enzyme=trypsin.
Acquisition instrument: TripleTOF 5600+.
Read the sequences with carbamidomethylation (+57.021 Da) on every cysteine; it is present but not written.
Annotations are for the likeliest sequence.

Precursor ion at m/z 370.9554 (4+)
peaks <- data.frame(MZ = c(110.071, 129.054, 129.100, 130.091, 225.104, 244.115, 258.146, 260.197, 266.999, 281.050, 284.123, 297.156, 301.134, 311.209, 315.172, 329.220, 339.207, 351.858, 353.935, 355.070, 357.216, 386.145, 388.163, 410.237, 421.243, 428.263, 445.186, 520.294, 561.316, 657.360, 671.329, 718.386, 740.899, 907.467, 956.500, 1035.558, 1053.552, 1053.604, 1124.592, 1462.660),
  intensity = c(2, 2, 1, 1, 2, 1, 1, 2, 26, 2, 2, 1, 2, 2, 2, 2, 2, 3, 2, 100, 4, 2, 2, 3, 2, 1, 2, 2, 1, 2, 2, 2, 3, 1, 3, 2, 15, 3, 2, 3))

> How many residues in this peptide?
14 residues long.

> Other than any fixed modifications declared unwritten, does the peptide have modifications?
No modifications to list.

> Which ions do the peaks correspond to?
520.294 -> y4, 657.360 -> y5 +H, 421.243 -> y7++ +AI, 956.500 -> y8 +D, 1053.552 -> y9 +P, 351.858 -> y9+++, 1124.592 -> y10 +A, 258.146 -> b3 +IGS, 357.216 -> b4 +V, 1035.558 -> y9-H2O, 339.207 -> b4-H2O, 410.237 -> b5-H2O, 329.220 -> a4, 740.899 -> precursor++, 284.123 -> int APD, 671.329 -> int PDAIHH, 110.071 -> Imm-H

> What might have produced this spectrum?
{"IGSVAPDAIHHHVK": "firm, 99%"}

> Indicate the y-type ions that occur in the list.
y4, y5, y7, y8, y9 and y10.

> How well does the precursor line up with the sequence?
The calculated m/z comes out at 370.9559, for an error of -1.4 ppm.